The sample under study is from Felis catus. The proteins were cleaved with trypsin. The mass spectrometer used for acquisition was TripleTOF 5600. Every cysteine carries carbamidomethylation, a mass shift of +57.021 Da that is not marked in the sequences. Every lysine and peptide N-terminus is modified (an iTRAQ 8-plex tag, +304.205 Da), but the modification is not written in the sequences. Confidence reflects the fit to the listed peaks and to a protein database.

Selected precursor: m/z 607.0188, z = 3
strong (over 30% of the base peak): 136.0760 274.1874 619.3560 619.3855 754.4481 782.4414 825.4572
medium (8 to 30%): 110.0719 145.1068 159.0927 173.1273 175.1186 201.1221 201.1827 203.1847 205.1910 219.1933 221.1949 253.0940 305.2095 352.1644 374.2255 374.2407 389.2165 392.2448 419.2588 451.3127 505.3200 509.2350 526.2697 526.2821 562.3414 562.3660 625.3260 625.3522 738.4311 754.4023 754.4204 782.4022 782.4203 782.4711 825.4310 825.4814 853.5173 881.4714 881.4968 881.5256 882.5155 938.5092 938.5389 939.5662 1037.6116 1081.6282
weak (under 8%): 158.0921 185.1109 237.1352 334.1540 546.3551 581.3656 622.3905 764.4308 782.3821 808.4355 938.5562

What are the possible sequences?
SLGGYVLSLVHDVR, firm

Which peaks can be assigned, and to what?
110.0719 = H immonium | 136.0760 = Y immonium | 158.0921 = y1-NH3 | 173.1273 = internal LS-CO | 175.1186 = y1 | 201.1221 = internal LS | 237.1352 = internal VH | 253.0940 = internal HD | 274.1874 = y2 | 352.1644 = internal VHD | 389.2165 = y3 | 392.2448 = b1 | 505.3200 = b2 | 526.2697 = y4 | 562.3414 = b3 | 625.3522 = y5 | 738.4311 = y6 | 764.4308 = b5-H2O | 782.4414 = b5 | 808.4355 = y7-NH3 | 825.4572 = y7 | 881.4968 = b6 | 938.5389 = y8 | 1037.6116 = y9 | 1081.6282 = b8

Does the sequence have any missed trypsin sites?
The peptide contains none.

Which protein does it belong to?
Tyrosine-protein kinase (ZAP70, A0ABI7XBD1), residues 42 to 55.